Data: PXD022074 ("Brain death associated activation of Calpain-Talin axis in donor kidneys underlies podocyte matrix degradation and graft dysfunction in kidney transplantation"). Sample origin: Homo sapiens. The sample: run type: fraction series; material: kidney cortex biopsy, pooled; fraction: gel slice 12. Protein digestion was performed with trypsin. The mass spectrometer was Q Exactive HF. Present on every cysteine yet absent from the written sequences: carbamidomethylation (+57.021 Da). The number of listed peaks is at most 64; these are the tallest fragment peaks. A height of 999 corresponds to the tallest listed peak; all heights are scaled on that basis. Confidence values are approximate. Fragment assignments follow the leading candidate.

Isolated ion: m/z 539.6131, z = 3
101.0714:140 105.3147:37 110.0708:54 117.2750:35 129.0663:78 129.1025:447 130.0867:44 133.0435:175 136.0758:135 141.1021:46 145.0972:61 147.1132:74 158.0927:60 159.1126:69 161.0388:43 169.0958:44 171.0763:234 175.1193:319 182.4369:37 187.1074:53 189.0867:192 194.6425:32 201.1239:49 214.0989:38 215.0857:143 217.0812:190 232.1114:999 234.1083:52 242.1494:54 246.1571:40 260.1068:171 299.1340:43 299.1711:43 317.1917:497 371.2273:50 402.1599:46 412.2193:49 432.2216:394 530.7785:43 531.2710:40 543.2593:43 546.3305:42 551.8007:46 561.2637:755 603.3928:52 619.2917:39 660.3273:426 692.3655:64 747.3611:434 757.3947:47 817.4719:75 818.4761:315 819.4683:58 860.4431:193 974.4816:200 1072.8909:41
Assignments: 175.1193 [y1] | 246.1571 [y2] | 317.1917 [y3] | 432.2216 [y4] | 561.2637 [y5] | 660.3273 [y6] | 747.3611 [y7] | 860.4431 [y8] | 974.4816 [y9] | 551.8007 [y10^2] | 217.0812 [b2] | 402.1599 [b4] | 757.3947 [b7] | 158.0927 [y1-NH3] | 543.2593 [y5-H2O] | 692.3655 [y13-NH3^2] | 189.0867 [a2] | 159.1126 [internal-SV-CO] | 169.0958 [internal-SV-H2O] | 187.1074 [internal-SV] | 201.1239 [internal-LS] | 299.1711 [internal-QGI] | 101.0714 [Q immonium]
Best hit: TDQGIKNLSVEDAAR
Confidence: 99%
Elemental formula: C66H113N21O26
Calculated mass: 1615.8166 Da
Precursor mass error: +0.6 ppm
Intensity explained: 53%
Neutral mass: 1615.817 Da
Residues the ladder does not order: T1-D2, Q3-G4